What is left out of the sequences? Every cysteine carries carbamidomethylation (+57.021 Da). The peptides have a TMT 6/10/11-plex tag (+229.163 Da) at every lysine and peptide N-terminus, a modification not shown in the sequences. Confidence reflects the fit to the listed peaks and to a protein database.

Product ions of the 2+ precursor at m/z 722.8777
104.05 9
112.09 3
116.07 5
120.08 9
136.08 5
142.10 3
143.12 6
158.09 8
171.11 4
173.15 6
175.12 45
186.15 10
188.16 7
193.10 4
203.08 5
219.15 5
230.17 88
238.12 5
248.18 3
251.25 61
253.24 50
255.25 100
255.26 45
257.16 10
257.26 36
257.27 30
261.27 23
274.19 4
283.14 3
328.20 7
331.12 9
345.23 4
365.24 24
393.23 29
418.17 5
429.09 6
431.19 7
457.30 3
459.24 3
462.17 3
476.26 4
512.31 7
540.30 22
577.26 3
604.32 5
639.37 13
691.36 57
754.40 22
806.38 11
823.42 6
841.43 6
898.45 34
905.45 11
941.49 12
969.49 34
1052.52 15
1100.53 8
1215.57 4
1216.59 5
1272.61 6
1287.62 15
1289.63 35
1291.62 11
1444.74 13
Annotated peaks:
y1 +R: 175.12
y2 +V: 274.19
y3 +A: 345.23
y4 +M: 476.26
y6 +GA: 604.32
y7 +S: 691.36
y8 +D: 806.38
y9 +V: 905.45
y10 +F: 1052.52
b1 +Y: 393.23
b2 +F: 540.30
b3 +V: 639.37
b4 +D: 754.40
b5 +S: 841.43
b6 +G: 898.45
b7 +A: 969.49
b8 +M: 1100.53
y1-NH3: 158.09
y2-NH3: 257.16
y3-NH3: 328.20
y4-NH3: 459.24
b5-H2O: 823.42
a1: 365.24
a2: 512.31
a7: 941.49
parent: 1444.74
int(DSGA): 331.12
imm. M: 104.05
imm. R-NH3: 112.09
imm. F: 120.08
imm. Y: 136.08
whole tag: 230.17
First choice: YFVDSGAMAVR (99%)
Modified residues: only the fixed ones
Elemental formula: C62[13C]4H102N15[15N]O18S
Precursor mass error: +1.7 ppm
Bonds covered: 10 of 10
Source protein: T-complex protein 1 subunit alpha (A0A3Q2FD16)
Protein positions: 302-312
Organism: Cyprinodon variegatus
Order taken from the database: none

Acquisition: The analysed material came from Cyprinodon variegatus. Sample details: run type: fraction series; material: liver; sex: male; TMT mix: 5 ethinyl estradiol 100 ng/L pools and 5 solvent control (DMSO) pools; time: 7 days exposure. For digestion, trypsin was used. The peptides were measured on LTQ Orbitrap Elite.